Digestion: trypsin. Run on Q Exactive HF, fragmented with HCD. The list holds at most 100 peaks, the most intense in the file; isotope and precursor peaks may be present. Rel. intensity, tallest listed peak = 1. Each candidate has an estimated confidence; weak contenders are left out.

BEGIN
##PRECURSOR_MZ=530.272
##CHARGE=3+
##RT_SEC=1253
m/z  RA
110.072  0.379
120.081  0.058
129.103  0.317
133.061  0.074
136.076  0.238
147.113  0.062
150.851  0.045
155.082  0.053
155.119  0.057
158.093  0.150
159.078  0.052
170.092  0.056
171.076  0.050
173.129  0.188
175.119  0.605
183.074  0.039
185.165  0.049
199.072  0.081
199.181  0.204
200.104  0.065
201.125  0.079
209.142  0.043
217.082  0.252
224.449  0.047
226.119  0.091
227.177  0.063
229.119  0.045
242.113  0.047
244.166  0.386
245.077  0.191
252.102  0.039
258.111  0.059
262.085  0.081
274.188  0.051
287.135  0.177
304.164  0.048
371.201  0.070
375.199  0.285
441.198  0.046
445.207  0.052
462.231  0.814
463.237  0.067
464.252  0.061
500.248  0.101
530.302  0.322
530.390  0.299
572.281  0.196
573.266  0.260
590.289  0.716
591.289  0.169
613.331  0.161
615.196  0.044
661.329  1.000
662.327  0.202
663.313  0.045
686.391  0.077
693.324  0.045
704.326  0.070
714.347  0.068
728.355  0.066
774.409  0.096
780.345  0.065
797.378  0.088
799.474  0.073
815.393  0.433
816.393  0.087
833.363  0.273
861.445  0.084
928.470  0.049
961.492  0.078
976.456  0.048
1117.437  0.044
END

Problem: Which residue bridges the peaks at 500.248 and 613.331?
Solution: The residue mass of leucine or isoleucine (L/I) is 113.084, which matches the gap of 113.083.

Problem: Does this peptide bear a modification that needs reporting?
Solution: The answer is yes: deamidation on N6.

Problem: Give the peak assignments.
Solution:
175.119	y1
304.164	y2
375.199	y3
462.231	y4
590.289	y5
661.329	y6
774.409	y7
861.445	y8
976.456	y9
371.201	b3
500.248	b4
613.331	b5
728.355	b6
815.393	b7
928.470	b8
158.093	y1-NH3
287.135	y2-NH3
445.207	y4-NH3
572.281	y5-H2O
573.266	y5-NH3
226.119	b2-NH3
242.113	b4-NH3 2+
797.378	b7-H2O
159.078	internal SA
173.129	internal SL-CO
200.104	internal AQ
201.125	internal SL
229.119	internal LN(deam)
258.111	internal QE
463.237	y4 isotope
591.289	y5 isotope
662.327	y6 isotope
816.393	b7 isotope

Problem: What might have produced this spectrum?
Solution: NKQELN(deam)SLAQSAER (98%)

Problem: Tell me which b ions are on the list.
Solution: b3, b4, b5, b6, b7 and b8.

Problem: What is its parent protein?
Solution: Uncharacterized protein (SMACR_09109, A0A8S8ZIB2), residues 7 to 20.

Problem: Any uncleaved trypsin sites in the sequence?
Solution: The peptide has 1, after K2.